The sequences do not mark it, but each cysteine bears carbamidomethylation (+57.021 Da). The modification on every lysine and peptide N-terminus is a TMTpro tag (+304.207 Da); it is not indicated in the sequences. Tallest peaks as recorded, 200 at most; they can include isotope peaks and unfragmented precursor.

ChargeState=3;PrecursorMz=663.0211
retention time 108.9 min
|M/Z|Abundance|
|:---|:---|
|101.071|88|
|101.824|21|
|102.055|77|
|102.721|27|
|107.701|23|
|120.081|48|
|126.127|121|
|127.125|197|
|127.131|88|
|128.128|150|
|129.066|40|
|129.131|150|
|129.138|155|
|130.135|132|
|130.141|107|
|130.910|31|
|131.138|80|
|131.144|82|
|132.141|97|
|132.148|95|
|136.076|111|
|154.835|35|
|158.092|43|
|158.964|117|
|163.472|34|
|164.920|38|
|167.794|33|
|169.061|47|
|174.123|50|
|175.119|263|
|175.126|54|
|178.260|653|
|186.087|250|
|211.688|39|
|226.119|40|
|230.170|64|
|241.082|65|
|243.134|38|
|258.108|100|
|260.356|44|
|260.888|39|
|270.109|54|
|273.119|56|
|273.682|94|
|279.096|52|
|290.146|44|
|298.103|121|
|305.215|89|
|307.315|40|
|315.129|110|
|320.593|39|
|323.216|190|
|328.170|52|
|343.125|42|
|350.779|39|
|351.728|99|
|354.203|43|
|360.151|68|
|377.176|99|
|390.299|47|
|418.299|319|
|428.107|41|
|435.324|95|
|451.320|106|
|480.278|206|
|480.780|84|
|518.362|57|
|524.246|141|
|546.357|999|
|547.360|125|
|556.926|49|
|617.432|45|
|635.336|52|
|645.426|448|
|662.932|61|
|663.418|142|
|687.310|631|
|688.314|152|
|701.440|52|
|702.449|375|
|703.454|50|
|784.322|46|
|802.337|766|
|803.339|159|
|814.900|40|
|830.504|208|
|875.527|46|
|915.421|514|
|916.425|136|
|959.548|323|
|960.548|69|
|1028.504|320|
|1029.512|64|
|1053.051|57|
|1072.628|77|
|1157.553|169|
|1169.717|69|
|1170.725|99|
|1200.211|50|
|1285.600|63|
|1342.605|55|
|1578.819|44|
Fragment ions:
175.12: y1+ +R
290.15: y2+ +D
377.18: y3+ +S
524.25: y4+ +F
687.31: y5+ +Y
802.34: y6+ +D
915.42: y7+ +I
1028.50: y8+ +L
1157.55: y9+ +E
1285.60: y10+ +Q
418.30: b1+ +L
546.36: b2+ +Q
645.43: b3+ +V
702.45: b4+ +G
830.50: b5+ +Q
959.55: b6+ +E
1072.63: b7+ +L
158.09: y1-NH3+
273.12: y2-NH3+
360.15: y3-NH3+
784.32: y6-H2O+
518.36: a2+
617.43: a3+
186.09: int. GQ
243.13: int. EL
258.11: int. QE
279.10: int. DY
315.13: int. GQE
101.07: imm. Q
102.06: imm. E
120.08: imm. F
136.08: imm. Y
305.22: cleaved tag
126.13: tag reporter
127.13: tag reporter
127.13: tag reporter
128.13: tag reporter
129.13: tag reporter
129.14: tag reporter
130.14: tag reporter
130.14: tag reporter
131.14: tag reporter
131.14: tag reporter
132.14: tag reporter
132.15: tag reporter
547.36: b2+ isotope
688.31: y5+ isotope
703.45: b4+ isotope
803.34: y6+ isotope
916.43: y7+ isotope
960.55: b6+ isotope
1029.51: y8+ isotope
Best hit: LQVGQELIDYFSDR
Conf.: 99%
Mods: only the fixed ones; Chemical formula: C83[13C]7H140N20[15N]2O28; Theoretical neutral mass: 1986.0383 Da; Precursor mass error: +1.6 ppm; Matched intensity: 71%; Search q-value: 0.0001; Stretches of unproven order: none

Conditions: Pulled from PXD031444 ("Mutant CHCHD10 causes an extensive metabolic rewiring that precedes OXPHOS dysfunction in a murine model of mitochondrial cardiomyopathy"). Organism of origin: Mus musculus. The sample: material: heart. Enzyme used for proteolysis: trypsin. Note that the data were acquired on Orbitrap Fusion Lumos with HCD fragmentation.